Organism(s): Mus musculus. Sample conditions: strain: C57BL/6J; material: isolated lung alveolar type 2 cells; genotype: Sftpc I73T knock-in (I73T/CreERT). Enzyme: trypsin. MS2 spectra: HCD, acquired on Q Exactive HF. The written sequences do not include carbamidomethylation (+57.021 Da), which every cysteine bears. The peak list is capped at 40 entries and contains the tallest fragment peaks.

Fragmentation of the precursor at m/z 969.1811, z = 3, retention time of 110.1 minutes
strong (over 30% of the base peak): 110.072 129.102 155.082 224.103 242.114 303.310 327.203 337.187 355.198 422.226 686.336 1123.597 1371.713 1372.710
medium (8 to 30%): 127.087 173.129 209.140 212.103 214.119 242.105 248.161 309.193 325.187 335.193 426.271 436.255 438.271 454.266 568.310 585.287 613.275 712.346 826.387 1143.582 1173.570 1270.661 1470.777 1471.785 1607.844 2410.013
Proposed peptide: GVPGSIVNVSSMVAHVTFPNLITYSSTK, 0.90
Calculated monoisotopic mass: 2904.5055 Da
Precursor mass error: +5.5 ppm
Explained intensity: 70%
Cleavages seen: 10 of 27
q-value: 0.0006
Protein's organism: Mus musculus
Precursor neutral mass: 2904.521 Da
Order not shown by the fragments: G1-A14, P19-I22, T27-K28
Annotated peaks:
110.07 imm(H)
129.10 a2
224.10 int(PGS-H2O)
242.11 int(PGS)
248.16 y2
325.19 int(PNL)
327.20 int(IVN)
335.19 y3
355.20 int(PGSI)
422.23 y4
426.27 int(IVNV)
438.27 int(PNLI)
454.27 int(PGSIV)
568.31 int(PGSIVN)
585.29 y5
686.34 y6
1123.60 y10
1270.66 y11
1371.71 y12
1372.71 y12 13C
1470.78 y13
1471.79 y13 13C
1607.84 y14